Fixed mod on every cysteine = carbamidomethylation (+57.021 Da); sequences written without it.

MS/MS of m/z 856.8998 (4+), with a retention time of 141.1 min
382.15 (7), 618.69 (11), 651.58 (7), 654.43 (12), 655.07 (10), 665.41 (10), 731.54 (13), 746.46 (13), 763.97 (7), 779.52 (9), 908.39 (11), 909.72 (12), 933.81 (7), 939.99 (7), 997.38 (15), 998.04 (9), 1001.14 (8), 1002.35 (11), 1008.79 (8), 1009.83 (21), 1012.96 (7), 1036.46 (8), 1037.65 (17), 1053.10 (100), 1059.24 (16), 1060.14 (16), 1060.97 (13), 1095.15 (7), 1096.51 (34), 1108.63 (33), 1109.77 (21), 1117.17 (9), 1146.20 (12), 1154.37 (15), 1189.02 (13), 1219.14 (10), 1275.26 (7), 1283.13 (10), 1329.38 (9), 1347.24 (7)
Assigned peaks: 654.43: y11 2+, 665.41: y17 3+, 731.54: b6, 779.52: y6, 908.39: y7, 997.38: y17 2+, 1002.35: b17 2+, 1012.96: b26 3+, 1037.65: y8, 1053.10: y27 3+, 1095.15: b19 2+, 1096.51: y28 3+, 1108.63: y9, 1109.77: y9 M+1, 1219.14: y21 2+, 1283.13: y22 2+
Top candidate: HMMAFIEQEAN(+0.98)EKAEEIDAKAEEEFNIEK
Assignment confidence: 40%
Not ruled out: HMMAFIEQEANEKAEEIDAKAEEEFNIEK as its M+1 isotope (20%); HMMAFIEQ(+0.98)EANEKAEEIDAKAEEEFNIEK (5%)

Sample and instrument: Organism(s): Bos taurus. Sample conditions: material: brain cortex; health: healthy; treatment: aged (16-24 years). Proteolytic enzyme: trypsin. Acquired on LTQ Orbitrap with CID. MS2 resolution: low (0.5 m/z tolerance).